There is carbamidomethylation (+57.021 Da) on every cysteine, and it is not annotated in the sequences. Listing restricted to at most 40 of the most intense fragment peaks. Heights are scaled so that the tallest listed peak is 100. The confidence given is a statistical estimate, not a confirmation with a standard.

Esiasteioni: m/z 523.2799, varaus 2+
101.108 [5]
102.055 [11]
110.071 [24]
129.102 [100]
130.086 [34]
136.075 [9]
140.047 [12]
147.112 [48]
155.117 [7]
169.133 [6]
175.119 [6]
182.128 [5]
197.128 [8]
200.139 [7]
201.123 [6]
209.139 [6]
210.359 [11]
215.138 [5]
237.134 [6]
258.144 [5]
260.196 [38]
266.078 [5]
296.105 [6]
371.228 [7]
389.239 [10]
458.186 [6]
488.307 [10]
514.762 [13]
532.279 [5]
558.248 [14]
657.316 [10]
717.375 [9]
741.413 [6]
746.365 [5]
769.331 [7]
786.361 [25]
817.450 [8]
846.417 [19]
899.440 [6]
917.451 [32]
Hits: {"KAENDVELK": "almost certain"}
PTMs: none; Molecular formula: C44H76N12O17; Monoisotopic mass: 1044.5451 Da; Share of listed intensity explained: 74%; Backbone bonds with an ion: 7 of 8; Protein match: GRIP and coiled-coil domain-containing protein 2-like (LOC116301995, A0A6P8IJG5); Residues: 627-635
Matched peaks:
129.102	y1-H2O
147.112	y1
260.196	y2
130.086	y1-NH3
917.451	y8
786.361	b7
846.417	y7
558.248	b5
514.762	prec-NH3++
102.055	imm E
488.307	y4
657.316	b6
389.239	y3
717.375	y6
769.331	b7-NH3
200.139	b2
371.228	y3-H2O
458.186	ENDV internal
899.440	b8
101.108	a1
182.128	b2-H2O

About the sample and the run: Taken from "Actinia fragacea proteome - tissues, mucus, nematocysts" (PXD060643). The sample material stems from Actinia fragacea. Experimental condition: material: nematocysts; extract: SDT buffer protein extract, trypsin digest. Protease for the digest: trypsin. Run on Q Exactive HF.